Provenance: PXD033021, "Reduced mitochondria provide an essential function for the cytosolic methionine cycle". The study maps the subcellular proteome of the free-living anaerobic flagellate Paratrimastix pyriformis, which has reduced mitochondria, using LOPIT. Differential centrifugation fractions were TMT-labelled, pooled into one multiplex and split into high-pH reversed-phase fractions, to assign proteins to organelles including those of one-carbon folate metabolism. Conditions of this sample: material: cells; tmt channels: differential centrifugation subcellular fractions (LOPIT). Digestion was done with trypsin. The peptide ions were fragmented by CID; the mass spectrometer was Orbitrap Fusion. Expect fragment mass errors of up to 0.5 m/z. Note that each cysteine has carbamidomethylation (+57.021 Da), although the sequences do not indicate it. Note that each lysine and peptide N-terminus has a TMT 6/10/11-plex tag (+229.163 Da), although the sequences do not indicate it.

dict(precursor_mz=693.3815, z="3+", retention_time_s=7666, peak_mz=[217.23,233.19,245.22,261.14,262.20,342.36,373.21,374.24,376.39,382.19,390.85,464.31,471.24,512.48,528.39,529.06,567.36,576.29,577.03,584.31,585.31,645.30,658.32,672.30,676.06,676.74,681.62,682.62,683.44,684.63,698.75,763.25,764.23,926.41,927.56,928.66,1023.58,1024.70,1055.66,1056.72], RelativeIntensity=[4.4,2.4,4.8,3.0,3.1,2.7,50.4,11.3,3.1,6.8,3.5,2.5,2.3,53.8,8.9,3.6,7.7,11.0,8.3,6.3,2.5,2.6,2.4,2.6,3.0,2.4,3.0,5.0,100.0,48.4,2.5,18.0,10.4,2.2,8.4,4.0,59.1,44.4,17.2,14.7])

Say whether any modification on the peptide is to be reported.
No modification to report.

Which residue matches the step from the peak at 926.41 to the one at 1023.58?
The step is 97.17; proline (P) has residue mass 97.05 and matches it.

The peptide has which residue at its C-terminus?
R = arginine.

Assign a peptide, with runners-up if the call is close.
- QLLVPFQPYPQEAYR, 0.99

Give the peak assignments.
763.25,y6+
382.19,y6++
926.41,y7+
1023.58,y8+
512.48,y8++
576.29,y9++
471.24,b2+
584.31,b3+
683.44,b4+
927.56,b6+
1055.66,b7+
528.39,b7++
577.03,b8++
658.32,b9++
585.31,b3+ M+1
684.63,b4+ M+1
764.23,y6+ M+1
928.66,b6+ M+1
1024.70,y8+ M+1
1056.72,b7+ M+1